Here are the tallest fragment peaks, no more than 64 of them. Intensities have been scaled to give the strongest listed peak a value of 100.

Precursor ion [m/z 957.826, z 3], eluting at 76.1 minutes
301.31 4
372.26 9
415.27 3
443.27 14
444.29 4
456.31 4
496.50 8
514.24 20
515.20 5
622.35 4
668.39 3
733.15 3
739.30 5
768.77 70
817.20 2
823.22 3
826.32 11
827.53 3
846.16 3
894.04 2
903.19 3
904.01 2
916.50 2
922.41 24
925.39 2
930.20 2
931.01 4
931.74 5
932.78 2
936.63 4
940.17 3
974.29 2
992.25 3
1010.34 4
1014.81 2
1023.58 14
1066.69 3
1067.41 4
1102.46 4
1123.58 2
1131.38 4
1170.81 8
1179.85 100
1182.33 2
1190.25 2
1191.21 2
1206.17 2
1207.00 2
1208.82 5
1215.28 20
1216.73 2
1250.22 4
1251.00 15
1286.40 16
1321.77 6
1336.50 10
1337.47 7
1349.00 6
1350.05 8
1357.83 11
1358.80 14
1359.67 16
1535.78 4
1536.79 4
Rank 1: [+229.1629]-AAAAPGASPSPGGDAAWSEAGPGPRPLAR (99%)
PTMs: a TMT 6/10/11-plex tag on the N-terminus
Formula: C122[13C]4H196N37[15N]O39
Organism: Homo sapiens
Precursor neutral mass: 2870.456 Da
Matched peaks:
b1 301.31
b2 372.26
a3 415.27
b3 443.27
b3 iso1 444.29
y4 456.31
y10^2 496.50
b4 514.24
b4 iso1 515.20
b6 668.39
b7 739.30
y15^2 768.77
b8 826.32
y19-H2O^2 922.41
b10 1010.34
y21^2 1023.58
y25-H2O^2 or y25-NH3^2 1170.81
y25^2 1179.85
y26^2 1215.28
y27^2 1251.00
y28^2 1286.40
b14 1336.50
b14 iso1 1337.47
y15 1535.78
y15 iso1 1536.79

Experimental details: This sample is of Homo sapiens origin. Experimental condition: run type: fraction series; material: hiPSC-derived pancreatic endocrine cells and adult pancreatic islets (mixed in TMT pool); extract: basic pH reversed-phase peptide fraction. Digestion protease: trypsin. Instrument = Orbitrap Fusion; fragmentation = CID. Fragment m/z values are accurate only to about 0.5.